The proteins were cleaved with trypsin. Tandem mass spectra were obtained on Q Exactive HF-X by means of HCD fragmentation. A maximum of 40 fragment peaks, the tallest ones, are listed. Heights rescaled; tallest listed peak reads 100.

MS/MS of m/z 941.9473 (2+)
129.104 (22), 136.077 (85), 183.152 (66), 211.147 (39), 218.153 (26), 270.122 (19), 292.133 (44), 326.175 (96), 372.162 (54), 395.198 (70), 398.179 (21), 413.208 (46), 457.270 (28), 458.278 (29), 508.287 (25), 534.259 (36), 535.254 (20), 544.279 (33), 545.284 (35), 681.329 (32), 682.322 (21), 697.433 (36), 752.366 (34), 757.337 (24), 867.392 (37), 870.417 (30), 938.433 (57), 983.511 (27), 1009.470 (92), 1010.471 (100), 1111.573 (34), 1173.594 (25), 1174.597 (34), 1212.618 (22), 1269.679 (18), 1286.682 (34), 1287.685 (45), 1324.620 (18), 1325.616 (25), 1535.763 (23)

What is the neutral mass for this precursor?
The neutral mass is 1881.880 Da, from (m/z − 1.00728) × 2.

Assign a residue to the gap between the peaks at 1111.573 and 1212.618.
The gap equals 101.045 and corresponds to threonine (T), which has a residue mass of 101.048.

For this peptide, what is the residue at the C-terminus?
Histidine (H)

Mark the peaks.
270.12,y2
398.18,y3
757.34,y6
870.42,y7
983.51,y8
1111.57,y10
1212.62,y11
292.13,b3
136.08,imm. Y

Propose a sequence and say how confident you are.
AGYYDTTGALLDMIQNH (high)